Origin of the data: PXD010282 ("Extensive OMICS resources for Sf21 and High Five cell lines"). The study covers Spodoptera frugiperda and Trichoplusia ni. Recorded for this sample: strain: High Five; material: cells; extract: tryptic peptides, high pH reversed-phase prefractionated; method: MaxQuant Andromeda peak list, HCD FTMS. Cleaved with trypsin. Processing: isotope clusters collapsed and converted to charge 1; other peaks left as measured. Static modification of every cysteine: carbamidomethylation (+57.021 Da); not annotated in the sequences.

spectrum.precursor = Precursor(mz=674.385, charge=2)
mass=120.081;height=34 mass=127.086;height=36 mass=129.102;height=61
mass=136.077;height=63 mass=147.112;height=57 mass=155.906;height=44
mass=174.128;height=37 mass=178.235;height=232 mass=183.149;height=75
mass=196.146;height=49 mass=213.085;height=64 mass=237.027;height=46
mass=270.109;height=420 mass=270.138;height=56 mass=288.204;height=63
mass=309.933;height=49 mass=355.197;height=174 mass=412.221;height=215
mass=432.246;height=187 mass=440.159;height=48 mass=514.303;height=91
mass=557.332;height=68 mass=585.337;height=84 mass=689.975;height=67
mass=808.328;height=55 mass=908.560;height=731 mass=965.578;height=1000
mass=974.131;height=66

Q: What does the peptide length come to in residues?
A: The peptide is 13 residues long.

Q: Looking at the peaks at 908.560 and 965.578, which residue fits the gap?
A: The interval measures 57.018 and matches glycine (G), residue mass 57.021.

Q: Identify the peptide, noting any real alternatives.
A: GPDLGPLLAPELR [99%]

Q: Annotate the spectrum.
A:
y2: 288.204
y4: 514.303
y5: 585.337
y8: 908.560
y9: 965.578
b3: 270.109
a2: 127.086
int. PD: 213.085